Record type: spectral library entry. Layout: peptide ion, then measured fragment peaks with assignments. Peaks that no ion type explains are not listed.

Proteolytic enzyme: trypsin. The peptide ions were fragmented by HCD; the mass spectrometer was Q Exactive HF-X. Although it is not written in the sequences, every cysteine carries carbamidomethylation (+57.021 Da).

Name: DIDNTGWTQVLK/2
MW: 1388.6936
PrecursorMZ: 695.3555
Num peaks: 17
101.071 53 immonium Q
129.102 36 y1-H2O
130.086 16 y1-NH3
147.112 29 y1
159.091 13 immonium W
201.123 100 a2
229.117 22 b2
260.196 9 y2
311.172 5 TQV-H2O internal
329.179 8 TQV internal
331.124 5 DNT internal
359.265 6 y3
487.319 5 y4
588.371 16 y5
774.446 7 y6
831.469 20 y7
1161.586 12 y10
Certainty: 0.99